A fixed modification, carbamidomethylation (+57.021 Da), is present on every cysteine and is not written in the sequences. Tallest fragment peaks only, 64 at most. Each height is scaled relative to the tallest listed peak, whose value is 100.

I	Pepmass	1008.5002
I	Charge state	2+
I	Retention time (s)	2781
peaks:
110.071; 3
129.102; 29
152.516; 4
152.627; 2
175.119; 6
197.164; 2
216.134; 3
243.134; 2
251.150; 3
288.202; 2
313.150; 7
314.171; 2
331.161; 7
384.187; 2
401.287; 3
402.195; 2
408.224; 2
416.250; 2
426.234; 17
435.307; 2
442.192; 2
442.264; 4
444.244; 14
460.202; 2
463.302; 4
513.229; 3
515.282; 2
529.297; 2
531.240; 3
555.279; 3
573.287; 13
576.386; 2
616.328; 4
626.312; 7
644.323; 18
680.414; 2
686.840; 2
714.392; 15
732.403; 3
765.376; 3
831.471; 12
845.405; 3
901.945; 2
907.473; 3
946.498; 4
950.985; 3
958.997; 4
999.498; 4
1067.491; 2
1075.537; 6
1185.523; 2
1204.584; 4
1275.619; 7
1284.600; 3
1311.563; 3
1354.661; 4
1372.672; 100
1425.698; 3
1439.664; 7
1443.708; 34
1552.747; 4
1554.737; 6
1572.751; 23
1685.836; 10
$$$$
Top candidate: DSKLEAPAEEDVW[Oxidation]EILR, probability 70%; or anything else, probability 30%
Observed mass: 2014.986 Da
Fragment matches:
mz,ion
175.119,y(1)
216.134,int SK
243.134,int LE
288.202,y(2)
313.150,b(3)-H2O
314.171,int LEA
331.161,b(3)
401.287,y(3)
416.250,a(4)
426.234,b(4)-H2O
442.264,int KLEA
444.244,b(4)
555.279,b(5)-H2O
573.287,b(5)
616.328,a(6)
626.312,b(6)-H2O
644.323,b(6)
686.840,y(11)^2+
714.392,y(5)-H2O
732.403,y(5)
831.471,y(6)
907.473,y(15)^2+
946.498,y(7)
950.985,y(16)^2+
999.498,precursor-H2O^2+
1075.537,y(8)
1185.523,b(11)
1204.584,y(9)
1275.619,y(10)
1284.600,b(12)
1354.661,y(11)-H2O
1372.672,y(11)
1425.698,y(12)-H2O
1443.708,y(12)
1554.737,y(13)-H2O
1572.751,y(13)
1685.836,y(14)

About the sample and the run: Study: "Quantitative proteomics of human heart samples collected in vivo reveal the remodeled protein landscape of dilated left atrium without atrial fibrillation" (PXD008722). Origin (species): Homo sapiens. Proteolysis: trypsin. Note that the data were acquired on Q Exactive with HCD fragmentation.